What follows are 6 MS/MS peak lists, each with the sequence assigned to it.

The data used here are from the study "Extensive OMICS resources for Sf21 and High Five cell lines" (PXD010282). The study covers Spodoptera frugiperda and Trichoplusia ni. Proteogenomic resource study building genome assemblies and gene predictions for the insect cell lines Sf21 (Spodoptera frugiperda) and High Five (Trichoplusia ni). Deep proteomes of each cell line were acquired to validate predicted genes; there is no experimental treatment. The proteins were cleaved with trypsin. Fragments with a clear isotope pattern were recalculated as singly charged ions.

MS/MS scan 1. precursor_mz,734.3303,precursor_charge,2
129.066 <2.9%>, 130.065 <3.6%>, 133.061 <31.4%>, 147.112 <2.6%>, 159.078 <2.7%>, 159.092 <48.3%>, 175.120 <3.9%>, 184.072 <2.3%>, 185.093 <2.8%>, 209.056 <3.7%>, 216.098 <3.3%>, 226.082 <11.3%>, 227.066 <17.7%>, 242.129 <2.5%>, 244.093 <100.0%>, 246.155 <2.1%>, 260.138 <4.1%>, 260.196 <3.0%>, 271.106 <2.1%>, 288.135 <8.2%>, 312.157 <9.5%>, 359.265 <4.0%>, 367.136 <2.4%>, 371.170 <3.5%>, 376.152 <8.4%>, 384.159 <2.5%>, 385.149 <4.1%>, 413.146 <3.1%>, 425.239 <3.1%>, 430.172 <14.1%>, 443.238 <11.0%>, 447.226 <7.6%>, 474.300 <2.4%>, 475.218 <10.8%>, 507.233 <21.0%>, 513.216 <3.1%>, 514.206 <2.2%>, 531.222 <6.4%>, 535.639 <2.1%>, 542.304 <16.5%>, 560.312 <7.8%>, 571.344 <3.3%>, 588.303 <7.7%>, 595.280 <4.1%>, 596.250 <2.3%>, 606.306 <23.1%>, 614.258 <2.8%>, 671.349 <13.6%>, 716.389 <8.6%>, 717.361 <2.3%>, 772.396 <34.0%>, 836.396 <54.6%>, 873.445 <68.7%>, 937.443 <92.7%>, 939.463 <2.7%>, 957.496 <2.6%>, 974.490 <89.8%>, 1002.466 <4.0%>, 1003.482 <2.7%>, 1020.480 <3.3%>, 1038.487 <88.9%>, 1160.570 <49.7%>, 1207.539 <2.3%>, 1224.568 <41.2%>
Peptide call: DQWTTTEVNM[Oxidation]AR
Assignment confidence: secure
Competing matches: none found
Elemental formula: C60H94N18O23S
Bond coverage: 8 of 11
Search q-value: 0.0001
Residues the ladder does not order: D1-Q2, T6-E7, N9-M10
Peak labels: 244.093 (b(2)), 937.443 (y(8)), 974.490 (y(9)-CH4SO), 1038.487 (y(9)), 873.445 (y(8)-CH4SO), 836.396 (y(7)), 1160.570 (y(10)-CH4SO), 159.092 (imm. W), 1224.568 (y(10)), 772.396 (y(7)-CH4SO), 606.306 (y(5)), 507.233 (y(4)), 227.066 (b(2)-NH3), 542.304 (y(5)-CH4SO), 430.172 (b(3)), 671.349 (y(6)-CH4SO), 226.082 (b(2)-H2O), 443.238 (y(4)-CH4SO), 288.135 (internal WT), 531.222 (b(4)), 260.138 (internal WT-CO), 175.120 (y(1)), 1020.480 (y(9)-H2O), 216.098 (a(2)), 413.146 (b(3)-NH3), 513.216 (b(4)-H2O), 614.258 (b(5)-H2O), 1207.539 (y(10)-NH3), 246.155 (y(2))

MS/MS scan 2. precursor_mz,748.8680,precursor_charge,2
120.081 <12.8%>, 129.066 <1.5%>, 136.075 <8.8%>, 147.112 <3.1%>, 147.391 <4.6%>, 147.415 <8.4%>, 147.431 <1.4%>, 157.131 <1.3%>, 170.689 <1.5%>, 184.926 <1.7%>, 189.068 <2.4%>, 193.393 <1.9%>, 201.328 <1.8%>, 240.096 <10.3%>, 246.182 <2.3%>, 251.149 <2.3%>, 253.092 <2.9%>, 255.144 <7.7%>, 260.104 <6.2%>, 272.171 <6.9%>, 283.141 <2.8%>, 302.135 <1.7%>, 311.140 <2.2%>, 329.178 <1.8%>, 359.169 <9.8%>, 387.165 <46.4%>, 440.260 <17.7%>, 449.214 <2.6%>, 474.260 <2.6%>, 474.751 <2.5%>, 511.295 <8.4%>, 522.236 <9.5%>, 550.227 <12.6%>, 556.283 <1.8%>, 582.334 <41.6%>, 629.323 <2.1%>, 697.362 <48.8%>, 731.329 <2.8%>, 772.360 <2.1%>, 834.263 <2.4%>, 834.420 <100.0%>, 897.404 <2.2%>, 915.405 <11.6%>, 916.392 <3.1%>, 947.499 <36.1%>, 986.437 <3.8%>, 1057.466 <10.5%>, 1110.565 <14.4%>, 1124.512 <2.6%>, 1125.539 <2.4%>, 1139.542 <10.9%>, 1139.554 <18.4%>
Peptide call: [Gln->pyro-Glu]-QQFYLHDAAPAPR
Assignment confidence: secure
Competing matches: none found
Elemental formula: C69H97N19O19
Bond coverage: 9 of 12
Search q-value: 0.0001
Residues the ladder does not order: Q1-Q2, P10-A11, P12-R13
Peak labels: 834.420 (y(8)), 697.362 (y(7)), 387.165 (b(3)), 582.334 (y(6)), 947.499 (y(9)), 440.260 (y(4)), 1110.565 (y(10)), 120.081 (imm. F), 550.227 (b(4)), 915.405 (b(7)), 1057.466 (b(9)), 240.096 (b(2)), 359.169 (a(3)), 522.236 (a(4)), 136.075 (imm. Y), 511.295 (y(5)), 255.144 (y(2)-NH3), 272.171 (y(2)), 986.437 (b(8)), 253.092 (internal HD), 283.141 (internal FY-CO), 474.260 (y(9)(2+)), 251.149 (internal LH), 311.140 (internal FY), 629.323 (y(11)(2+))

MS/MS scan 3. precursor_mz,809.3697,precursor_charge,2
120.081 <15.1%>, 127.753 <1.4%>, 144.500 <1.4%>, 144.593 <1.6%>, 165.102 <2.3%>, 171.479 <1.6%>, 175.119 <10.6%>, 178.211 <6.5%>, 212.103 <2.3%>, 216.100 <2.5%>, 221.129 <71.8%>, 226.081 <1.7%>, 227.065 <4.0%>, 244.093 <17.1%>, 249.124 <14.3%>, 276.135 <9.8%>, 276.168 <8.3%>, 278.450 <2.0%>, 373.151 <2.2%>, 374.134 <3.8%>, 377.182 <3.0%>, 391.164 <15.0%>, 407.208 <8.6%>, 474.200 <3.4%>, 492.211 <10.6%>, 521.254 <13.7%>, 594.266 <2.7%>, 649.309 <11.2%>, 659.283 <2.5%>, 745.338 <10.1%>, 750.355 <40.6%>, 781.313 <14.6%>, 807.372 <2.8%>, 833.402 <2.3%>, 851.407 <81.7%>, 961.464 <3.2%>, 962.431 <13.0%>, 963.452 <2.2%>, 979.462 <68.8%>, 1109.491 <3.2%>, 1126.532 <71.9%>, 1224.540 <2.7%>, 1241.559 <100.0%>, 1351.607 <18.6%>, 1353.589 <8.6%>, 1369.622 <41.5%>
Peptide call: TFQDFQTTQNMTR
Assignment confidence: secure
Competing matches: none found
Elemental formula: C68H104N20O24S
Bond coverage: 11 of 12
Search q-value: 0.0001
Residues the ladder does not order: T1-F2
Peak labels: 1241.559 (y(10)), 851.407 (y(7)), 1126.532 (y(9)), 221.129 (a(2)), 979.462 (y(8)), 1369.622 (y(11)), 750.355 (y(6)), 1351.607 (y(11)-H2O), 244.093 (internal QD), 120.081 (imm. F), 391.164 (internal FQD), 249.124 (b(2)), 521.254 (y(4)), 962.431 (y(8)-NH3), 649.309 (y(5)), 492.211 (b(4)), 175.119 (y(1)), 276.135 (internal FQ), 407.208 (y(3)), 276.168 (y(2)), 474.200 (b(4)-H2O), 961.464 (y(8)-H2O), 377.182 (b(3)), 1224.540 (y(10)-NH3), 216.100 (internal QD-CO), 833.402 (y(7)-H2O)

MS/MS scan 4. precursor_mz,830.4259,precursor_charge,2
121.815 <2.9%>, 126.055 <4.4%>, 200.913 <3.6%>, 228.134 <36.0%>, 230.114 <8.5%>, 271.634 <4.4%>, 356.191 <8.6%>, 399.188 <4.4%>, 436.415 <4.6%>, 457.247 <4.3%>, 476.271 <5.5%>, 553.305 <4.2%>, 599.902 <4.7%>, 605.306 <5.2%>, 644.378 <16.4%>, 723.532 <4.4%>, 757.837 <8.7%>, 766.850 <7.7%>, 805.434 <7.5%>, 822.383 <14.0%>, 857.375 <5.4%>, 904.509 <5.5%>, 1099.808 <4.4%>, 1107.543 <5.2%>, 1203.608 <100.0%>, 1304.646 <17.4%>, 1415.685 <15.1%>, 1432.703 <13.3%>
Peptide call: VQQTPSDVSLEESLK
Assignment confidence: secure
Competing matches: none found
Elemental formula: C70H118N18O28
Bond coverage: 7 of 14
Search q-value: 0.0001
Residues the ladder does not order: V1-Q2, P5-D7, S9-L10, E12-K15
Peak labels: 1203.608 (y(11)), 228.134 (b(2)), 1304.646 (y(12)), 1415.685 (y(13)-NH3), 1432.703 (y(13)), 356.191 (b(3)), 230.114 (internal QT), 805.434 (y(7)), 904.509 (y(8)), 476.271 (y(4)), 605.306 (y(5)), 399.188 (internal PSDV), 457.247 (b(4))

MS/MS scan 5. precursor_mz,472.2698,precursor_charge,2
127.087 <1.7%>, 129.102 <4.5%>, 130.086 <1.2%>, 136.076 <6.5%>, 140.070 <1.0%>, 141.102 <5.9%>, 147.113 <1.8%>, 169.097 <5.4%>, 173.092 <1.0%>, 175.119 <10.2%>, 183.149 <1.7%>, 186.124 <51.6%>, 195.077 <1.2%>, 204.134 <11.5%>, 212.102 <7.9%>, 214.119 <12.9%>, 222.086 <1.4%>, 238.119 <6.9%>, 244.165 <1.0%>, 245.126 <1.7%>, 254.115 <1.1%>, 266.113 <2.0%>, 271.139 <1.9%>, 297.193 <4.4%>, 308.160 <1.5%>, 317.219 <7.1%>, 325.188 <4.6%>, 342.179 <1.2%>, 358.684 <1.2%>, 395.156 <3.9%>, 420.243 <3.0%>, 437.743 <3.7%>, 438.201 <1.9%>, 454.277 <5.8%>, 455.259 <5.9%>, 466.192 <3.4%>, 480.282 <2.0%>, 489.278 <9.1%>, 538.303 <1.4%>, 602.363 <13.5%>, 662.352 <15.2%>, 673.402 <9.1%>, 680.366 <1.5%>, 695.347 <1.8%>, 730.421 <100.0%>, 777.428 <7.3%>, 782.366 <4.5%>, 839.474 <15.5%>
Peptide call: NVGALSQVR
Assignment confidence: secure
Competing matches: none found
Elemental formula: C39H70N14O13
Bond coverage: 5 of 8
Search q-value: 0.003
Residues the ladder does not order: N1-V2, S6-V8
Peak labels: 730.421 (y(7)), 186.124 (a(2)), 602.363 (y(5)), 214.119 (b(2)), 175.119 (y(1)), 673.402 (y(6)), 489.278 (y(4)), 455.259 (b(5)), 271.139 (b(3)), 342.179 (b(4)), 254.115 (b(3)-NH3)

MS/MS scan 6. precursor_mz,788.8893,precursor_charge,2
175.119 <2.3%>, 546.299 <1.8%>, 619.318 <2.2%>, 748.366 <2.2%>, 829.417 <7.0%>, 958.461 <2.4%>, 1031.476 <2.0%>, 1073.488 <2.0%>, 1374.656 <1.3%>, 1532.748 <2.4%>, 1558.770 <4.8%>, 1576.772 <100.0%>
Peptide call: VTFRDEPGEGSGVAR
Assignment confidence: probable
Competing matches: none found
Elemental formula: C66H105N21O24
Bond coverage: 5 of 14
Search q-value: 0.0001
Residues the ladder does not order: V1-R4, P7-E9, G10-A14
Peak labels: 1576.772 (p), 829.417 (y(9)), 958.461 (y(10)), 175.119 (y(1)), 748.366 (b(6)), 619.318 (b(5)), 1031.476 (b(9)), 1073.488 (y(11)), 546.299 (y(6))